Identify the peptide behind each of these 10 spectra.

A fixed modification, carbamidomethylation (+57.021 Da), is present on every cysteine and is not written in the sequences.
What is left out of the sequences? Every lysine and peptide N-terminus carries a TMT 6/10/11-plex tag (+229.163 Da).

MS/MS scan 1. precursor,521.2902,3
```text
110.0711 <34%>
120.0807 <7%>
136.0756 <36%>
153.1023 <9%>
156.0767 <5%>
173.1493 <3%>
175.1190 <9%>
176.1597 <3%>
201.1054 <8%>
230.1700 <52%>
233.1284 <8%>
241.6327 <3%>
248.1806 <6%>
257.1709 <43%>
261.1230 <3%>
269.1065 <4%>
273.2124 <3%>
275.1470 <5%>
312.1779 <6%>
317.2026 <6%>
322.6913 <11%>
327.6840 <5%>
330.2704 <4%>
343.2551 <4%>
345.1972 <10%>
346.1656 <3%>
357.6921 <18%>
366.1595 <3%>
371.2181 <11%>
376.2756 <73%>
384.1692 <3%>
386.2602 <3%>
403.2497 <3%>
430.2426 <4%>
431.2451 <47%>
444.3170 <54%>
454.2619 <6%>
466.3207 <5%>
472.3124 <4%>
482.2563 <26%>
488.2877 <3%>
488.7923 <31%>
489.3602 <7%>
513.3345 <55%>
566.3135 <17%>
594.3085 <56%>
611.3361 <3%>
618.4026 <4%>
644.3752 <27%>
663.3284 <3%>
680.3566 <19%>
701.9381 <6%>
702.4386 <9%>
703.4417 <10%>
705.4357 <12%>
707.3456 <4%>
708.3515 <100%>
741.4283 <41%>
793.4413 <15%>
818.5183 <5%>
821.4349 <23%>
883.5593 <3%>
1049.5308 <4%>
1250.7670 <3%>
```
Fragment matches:
b4 708.3515
y1 376.2756
b3 594.3085
y2 513.3345
whole tag 230.1700
b2 431.2451
y2(2+) 257.1709
y4 741.4283
imm. Y 136.0756
imm. H 110.0711
y3 644.3752
b5 821.4349
a4 680.3566
y7(2+) 566.3135
a5 793.4413
y4(2+) 371.2181
y3(2+) 322.6913
b1 317.2026
internal-MH 269.1065
b7 1049.5308
a2 403.2497
internal-PMH 366.1595
Putative peptide: SNYNLPMHK (99%)

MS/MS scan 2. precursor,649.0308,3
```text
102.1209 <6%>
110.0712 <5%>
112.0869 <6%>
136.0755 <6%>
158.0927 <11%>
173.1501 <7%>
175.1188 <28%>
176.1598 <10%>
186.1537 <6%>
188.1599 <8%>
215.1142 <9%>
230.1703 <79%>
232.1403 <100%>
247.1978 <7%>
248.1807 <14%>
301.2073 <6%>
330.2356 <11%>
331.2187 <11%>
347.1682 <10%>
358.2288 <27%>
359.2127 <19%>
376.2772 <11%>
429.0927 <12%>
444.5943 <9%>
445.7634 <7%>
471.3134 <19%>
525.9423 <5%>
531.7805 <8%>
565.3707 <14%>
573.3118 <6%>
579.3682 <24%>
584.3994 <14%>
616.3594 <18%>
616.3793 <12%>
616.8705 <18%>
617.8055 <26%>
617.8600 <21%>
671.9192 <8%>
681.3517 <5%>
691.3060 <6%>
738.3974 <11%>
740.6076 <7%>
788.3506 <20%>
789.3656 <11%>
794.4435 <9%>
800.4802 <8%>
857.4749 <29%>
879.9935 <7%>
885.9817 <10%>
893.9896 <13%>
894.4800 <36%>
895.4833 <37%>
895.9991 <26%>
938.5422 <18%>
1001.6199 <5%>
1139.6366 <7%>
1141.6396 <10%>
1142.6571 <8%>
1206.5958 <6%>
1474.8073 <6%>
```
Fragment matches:
y2 232.1403
whole tag 230.1703
b11(2+) 857.4749
y1 175.1188
b1 358.2288
b6(2+) 579.3682
y7 788.3506
b2 471.3134
b3 584.3994
a1 330.2356
y1-NH3 158.0927
b12(2+) 885.9817
y3 347.1682
y12(2+) 794.4435
y2-NH3 215.1142
b5 800.4802
y6 691.3060
y8(2+) 573.3118
imm. R-NH3 112.0869
y10(2+) 681.3517
Putative peptide: QLISEKPSQEDGR (99%)

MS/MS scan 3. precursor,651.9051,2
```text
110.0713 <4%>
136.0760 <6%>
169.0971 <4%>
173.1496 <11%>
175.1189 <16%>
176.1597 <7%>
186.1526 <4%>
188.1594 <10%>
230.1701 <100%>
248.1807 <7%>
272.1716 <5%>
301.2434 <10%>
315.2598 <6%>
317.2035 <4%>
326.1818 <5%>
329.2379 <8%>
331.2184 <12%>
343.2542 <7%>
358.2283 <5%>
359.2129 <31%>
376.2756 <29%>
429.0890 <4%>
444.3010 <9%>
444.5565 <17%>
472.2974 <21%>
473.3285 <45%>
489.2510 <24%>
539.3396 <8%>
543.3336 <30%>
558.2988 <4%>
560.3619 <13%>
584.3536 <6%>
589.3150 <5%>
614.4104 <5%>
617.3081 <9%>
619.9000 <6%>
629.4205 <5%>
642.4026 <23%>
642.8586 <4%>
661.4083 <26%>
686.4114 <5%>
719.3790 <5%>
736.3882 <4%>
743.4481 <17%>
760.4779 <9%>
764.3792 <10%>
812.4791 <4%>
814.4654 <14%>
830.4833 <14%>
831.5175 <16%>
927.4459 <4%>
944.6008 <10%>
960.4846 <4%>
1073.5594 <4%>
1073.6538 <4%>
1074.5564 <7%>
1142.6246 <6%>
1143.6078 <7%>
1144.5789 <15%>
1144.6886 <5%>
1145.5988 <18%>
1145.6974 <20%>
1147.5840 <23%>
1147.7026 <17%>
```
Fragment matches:
whole tag 230.1701
y2 473.3285
b1 359.2129
b3 543.3336
y1 376.2756
y4 661.4083
b4 642.4026
b2 472.2974
b5 743.4481
y6 831.5175
b6 830.4833
y3 560.3619
a1 331.2184
y7 944.6008
a2 444.3010
y5 760.4779
a4 614.4104
b6-H2O 812.4791
Putative peptide: ELAVTSPK (99%)

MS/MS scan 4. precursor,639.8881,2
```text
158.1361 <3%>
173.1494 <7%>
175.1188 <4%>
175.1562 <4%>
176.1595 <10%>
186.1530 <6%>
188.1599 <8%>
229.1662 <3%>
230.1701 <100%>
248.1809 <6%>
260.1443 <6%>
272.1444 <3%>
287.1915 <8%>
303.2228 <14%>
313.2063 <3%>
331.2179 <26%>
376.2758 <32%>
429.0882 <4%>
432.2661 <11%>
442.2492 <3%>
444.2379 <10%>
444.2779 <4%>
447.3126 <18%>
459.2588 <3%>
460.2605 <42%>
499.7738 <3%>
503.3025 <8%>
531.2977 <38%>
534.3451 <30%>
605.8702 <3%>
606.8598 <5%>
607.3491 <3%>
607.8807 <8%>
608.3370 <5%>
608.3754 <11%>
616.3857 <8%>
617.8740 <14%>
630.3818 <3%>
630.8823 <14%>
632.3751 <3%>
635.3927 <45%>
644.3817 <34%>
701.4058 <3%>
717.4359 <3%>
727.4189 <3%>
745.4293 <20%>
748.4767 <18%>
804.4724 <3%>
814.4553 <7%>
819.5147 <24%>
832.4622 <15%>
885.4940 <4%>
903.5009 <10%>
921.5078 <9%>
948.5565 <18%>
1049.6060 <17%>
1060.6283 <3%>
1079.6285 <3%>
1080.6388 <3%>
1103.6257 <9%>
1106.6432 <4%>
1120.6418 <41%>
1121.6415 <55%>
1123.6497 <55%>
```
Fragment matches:
whole tag 230.1701
y4 635.3927
b2 460.2605
b3 531.2977
b4 644.3817
y1 376.2758
y3 534.3451
b1 331.2179
y6 819.5147
b5 745.4293
y7 948.5565
y2 447.3126
y5 748.4767
b6 832.4622
a1 303.2228
parent-H2O(2+) 630.8823
a2 432.2661
b7 903.5009
a3 503.3025
a4 616.3857
b6-H2O 814.4553
b7-H2O 885.4940
a5 717.4359
b5-H2O 727.4189
b2-H2O 442.2492
a6 804.4724
Putative peptide: TEALTSAK (99%)

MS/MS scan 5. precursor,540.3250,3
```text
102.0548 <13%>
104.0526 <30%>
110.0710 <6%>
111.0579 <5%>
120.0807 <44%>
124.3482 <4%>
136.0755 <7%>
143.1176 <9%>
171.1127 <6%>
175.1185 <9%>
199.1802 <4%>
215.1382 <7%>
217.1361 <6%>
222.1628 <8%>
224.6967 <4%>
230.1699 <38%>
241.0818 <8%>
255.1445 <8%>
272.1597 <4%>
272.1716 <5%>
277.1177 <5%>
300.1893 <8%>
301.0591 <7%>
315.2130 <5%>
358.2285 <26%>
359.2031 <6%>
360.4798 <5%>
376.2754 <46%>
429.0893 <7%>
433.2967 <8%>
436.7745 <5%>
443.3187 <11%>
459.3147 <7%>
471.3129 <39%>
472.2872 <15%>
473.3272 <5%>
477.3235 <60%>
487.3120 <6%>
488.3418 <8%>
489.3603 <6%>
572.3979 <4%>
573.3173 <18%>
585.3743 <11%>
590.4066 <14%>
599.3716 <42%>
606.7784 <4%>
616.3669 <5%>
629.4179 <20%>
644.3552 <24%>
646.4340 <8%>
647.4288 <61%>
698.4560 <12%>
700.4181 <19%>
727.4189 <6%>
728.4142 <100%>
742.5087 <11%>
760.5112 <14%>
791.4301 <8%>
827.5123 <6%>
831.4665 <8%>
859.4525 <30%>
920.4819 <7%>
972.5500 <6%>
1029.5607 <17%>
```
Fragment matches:
b4 728.4142
y4 647.4288
y2 477.3235
y1 376.2754
b3 599.3716
b2 471.3129
whole tag 230.1699
b5 859.4525
imm. M 104.0526
b1 358.2285
y4-H2O 629.4179
a4 700.4181
b7 1029.5607
y5 760.5112
y3 590.4066
imm. E 102.0548
a2 443.3187
y5-H2O 742.5087
internal-LG-CO 143.1176
internal-LT 215.1382
y2-H2O 459.3147
internal-LG 171.1127
y4-H2O(2+) 315.2130
y3-H2O 572.3979
internal-GLT 272.1597
Putative peptide: QIQEMLGLTK (99%)

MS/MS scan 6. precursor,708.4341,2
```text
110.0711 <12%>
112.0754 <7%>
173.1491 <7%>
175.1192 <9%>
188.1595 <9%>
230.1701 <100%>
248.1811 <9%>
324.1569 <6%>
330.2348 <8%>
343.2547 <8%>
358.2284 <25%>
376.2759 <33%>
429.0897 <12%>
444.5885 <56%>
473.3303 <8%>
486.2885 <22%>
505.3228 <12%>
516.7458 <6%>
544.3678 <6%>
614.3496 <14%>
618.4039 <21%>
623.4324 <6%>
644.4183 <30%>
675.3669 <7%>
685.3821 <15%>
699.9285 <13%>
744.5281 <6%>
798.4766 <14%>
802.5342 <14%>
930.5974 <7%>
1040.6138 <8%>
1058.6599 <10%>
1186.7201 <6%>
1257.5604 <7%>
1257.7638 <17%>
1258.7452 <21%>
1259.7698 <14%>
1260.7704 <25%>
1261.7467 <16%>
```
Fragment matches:
whole tag 230.1701
y1 376.2759
b1 358.2284
b2 486.2885
y3 618.4039
b4 685.3821
b3 614.3496
y5 802.5342
b5 798.4766
parent-NH3(2+) 699.9285
y2 505.3228
y7 1058.6599
a1 330.2348
b7 1040.6138
y6 930.5974
Putative peptide: QQQALLEK (99%)

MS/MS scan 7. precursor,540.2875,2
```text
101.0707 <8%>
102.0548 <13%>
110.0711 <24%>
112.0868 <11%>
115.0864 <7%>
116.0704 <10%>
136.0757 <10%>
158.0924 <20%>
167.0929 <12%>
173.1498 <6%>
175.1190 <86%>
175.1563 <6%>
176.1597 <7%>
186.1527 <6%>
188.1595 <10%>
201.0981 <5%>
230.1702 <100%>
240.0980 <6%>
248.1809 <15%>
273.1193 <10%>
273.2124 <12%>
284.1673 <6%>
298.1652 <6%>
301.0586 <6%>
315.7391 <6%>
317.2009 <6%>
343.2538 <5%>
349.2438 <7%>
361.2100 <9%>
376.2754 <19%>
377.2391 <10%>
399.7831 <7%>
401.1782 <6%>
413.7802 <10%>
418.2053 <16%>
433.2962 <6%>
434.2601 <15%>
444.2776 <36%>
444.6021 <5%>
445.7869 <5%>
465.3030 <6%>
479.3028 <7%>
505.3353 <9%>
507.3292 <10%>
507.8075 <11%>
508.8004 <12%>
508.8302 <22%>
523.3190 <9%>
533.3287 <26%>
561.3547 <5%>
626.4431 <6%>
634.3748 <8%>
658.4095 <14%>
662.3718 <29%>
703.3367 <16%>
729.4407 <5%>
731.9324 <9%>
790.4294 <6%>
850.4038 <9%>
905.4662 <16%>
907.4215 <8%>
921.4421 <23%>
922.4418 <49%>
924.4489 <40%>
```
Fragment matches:
whole tag 230.1702
y1 175.1190
b4 662.3718
b3 533.3287
y1-NH3 158.0924
y3 418.2053
y6 703.3367
b2 434.2601
imm. E 102.0548
imm. R-NH3 112.0868
y2-NH3 273.1193
b1 377.2391
a3 505.3353
a4 634.3748
imm. Q 101.0707
a1 349.2438
y3-NH3 401.1782
b5 790.4294
Putative peptide: FGVEQDR (99%)

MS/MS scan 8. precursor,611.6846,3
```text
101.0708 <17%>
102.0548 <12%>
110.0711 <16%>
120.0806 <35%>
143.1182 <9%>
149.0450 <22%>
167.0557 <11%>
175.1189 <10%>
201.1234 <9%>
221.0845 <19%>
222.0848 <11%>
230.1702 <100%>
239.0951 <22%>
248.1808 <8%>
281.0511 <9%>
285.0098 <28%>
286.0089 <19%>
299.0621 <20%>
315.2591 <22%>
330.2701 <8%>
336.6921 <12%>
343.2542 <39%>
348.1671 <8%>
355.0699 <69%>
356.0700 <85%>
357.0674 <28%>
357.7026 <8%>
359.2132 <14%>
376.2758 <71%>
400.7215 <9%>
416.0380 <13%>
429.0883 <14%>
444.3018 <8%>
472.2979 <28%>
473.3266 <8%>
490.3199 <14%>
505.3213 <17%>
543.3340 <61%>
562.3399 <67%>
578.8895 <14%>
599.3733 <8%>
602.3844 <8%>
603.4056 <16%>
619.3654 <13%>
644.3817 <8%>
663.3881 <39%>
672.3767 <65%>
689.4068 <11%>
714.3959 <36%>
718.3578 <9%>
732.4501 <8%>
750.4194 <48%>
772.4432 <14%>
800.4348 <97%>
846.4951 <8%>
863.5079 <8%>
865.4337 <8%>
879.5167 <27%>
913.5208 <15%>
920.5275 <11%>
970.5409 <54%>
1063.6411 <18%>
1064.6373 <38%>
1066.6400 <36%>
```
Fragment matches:
whole tag 230.1702
b5 800.4348
y1 376.2758
y3 562.3399
b4 672.3767
b3 543.3340
b7 970.5409
y5 750.4194
y4 663.3881
b2 472.2979
y2 505.3213
imm. Q 101.0708
b6 913.5208
a5 772.4432
b1 359.2132
imm. E 102.0548
y7 920.5275
a4 644.3817
a2 444.3018
y6 863.5079
Putative peptide: ELAEQLGLSTGEK (99%)

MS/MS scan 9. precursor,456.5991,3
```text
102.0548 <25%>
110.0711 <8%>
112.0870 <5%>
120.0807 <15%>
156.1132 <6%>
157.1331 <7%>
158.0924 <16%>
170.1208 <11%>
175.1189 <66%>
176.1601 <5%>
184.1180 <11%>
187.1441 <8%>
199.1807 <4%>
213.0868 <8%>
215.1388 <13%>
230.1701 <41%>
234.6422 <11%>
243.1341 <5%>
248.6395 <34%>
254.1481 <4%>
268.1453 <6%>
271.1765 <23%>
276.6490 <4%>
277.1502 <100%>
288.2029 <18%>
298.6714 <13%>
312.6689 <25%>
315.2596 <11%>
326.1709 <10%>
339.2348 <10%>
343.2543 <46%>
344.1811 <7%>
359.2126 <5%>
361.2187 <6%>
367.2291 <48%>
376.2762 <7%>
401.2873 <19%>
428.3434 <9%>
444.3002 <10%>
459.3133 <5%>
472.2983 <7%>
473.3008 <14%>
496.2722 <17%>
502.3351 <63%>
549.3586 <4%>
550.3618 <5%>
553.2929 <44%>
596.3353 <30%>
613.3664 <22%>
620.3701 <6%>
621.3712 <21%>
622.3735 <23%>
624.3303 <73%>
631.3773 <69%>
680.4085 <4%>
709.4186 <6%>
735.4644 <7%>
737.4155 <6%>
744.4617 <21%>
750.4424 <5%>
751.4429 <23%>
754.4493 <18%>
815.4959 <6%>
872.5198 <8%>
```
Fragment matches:
b3(2+) 277.1502
b4 624.3303
y5 631.3773
y1 175.1189
y4 502.3351
b1 367.2291
b3 553.2929
whole tag 230.1701
b2(2+) 248.6395
a4 596.3353
imm. E 102.0548
b4(2+) 312.6689
y2-NH3 271.1765
y5-H2O 613.3664
y6 744.4617
y3 401.2873
y2 288.2029
b2 496.2722
y1-NH3 158.0924
internal-TL 215.1388
b1(2+) 184.1180
a1 339.2348
internal-LET-H2O 326.1709
internal-TL-CO 187.1441
imm. H 110.0711
y8 872.5198
internal-LET 344.1811
y7 815.4959
b3-H2O(2+) 268.1453
a5 709.4186
b5 737.4155
imm. R-NH3 112.0870
internal-LE 243.1341
Putative peptide: HEGALETLLR (99%)

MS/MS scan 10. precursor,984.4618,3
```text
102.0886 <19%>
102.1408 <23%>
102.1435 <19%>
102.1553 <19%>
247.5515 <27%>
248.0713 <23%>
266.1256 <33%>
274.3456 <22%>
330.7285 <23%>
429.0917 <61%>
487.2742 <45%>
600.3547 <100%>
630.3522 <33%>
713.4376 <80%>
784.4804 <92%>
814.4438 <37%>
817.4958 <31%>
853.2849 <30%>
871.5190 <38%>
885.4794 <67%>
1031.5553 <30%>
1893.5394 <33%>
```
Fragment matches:
b4 600.3547
b6 784.4804
b5 713.4376
b3 487.2742
b7 871.5190
internal-HQ 266.1256
b8 1031.5553
internal-SC 248.0713
Putative peptide: EAGLLASCSDDGEVAFWEYHQPAGL (90%)

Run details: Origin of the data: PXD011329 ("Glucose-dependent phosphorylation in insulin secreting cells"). Taxonomy: Rattus norvegicus. RIPA lysis, TCEP reduction, iodoacetamide alkylation, methanol/chloroform precipitation, trypsin/LysC digestion, TMT10plex labelling and pooling, TiO2 phosphopeptide enrichment; nano RP-LC MS/MS on an LTQ Orbitrap Elite with C18 PepMap columns. The sample was digested using trypsin. These spectra were measured on LTQ Orbitrap Elite.